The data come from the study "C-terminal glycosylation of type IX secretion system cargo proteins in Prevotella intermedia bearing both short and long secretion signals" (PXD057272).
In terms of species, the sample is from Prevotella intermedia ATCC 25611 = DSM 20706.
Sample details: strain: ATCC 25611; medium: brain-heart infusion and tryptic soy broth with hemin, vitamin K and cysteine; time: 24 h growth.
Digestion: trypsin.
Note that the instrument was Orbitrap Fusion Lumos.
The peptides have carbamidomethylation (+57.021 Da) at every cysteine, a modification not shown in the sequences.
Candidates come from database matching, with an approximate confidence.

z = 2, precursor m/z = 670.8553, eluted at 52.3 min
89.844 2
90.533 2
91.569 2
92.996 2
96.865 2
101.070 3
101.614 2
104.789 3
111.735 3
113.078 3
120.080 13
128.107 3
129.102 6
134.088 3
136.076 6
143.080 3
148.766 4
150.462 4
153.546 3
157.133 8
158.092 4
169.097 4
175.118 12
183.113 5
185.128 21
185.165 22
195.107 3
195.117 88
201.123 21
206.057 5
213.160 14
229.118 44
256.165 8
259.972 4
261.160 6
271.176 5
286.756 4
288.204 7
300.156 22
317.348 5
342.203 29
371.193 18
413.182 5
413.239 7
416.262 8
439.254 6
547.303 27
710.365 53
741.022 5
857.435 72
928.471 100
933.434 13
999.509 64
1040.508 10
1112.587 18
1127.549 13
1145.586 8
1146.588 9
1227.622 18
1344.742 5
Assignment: LDLAAFYMQIR, very strong, 99%
Modified residues: none
Molecular formula: C62H97N15O16S
Calculated mass: 1339.6958 Da
Bonds covered: 10 of 10
Residues the ladder does not order: none
Identified fragments:
89.844 2 unknown
90.533 2 unknown
91.569 2 unknown
92.996 2 unknown
96.865 2 unknown
101.070 3 imm(Q)
101.614 2 unknown
104.789 3 unknown
111.735 3 unknown
113.078 3 unknown
120.080 13 imm(F)
128.107 3 unknown
129.102 6 unknown
134.088 3 unknown
136.076 6 imm(Y)
143.080 3 AA internal
148.766 4 unknown
150.462 4 unknown
153.546 3 unknown
157.133 8 LA-CO internal
158.092 4 y1-NH3
169.097 4 unknown
175.118 12 y1
183.113 5 unknown
185.128 21 LA internal
185.165 22 unknown
195.107 3 unknown
195.117 88 unknown
201.123 21 a2
206.057 5 unknown
213.160 14 unknown
229.118 44 b2
256.165 8 LAA internal
259.972 4 unknown
261.160 6 unknown
271.176 5 y2-NH3
286.756 4 unknown
288.204 7 y2
300.156 22 DLA internal
317.348 5 unknown
342.203 29 b3
371.193 18 DLAA internal
413.182 5 unknown
413.239 7 b4
416.262 8 y3
439.254 6 unknown
547.303 27 y4
710.365 53 y5
741.022 5 unknown
857.435 72 y6
928.471 100 y7
933.434 13 unknown
999.509 64 y8
1040.508 10 unknown
1112.587 18 y9
1127.549 13 unknown
1145.586 8 unknown
1146.588 9 unknown
1227.622 18 y10
1344.742 5 unknown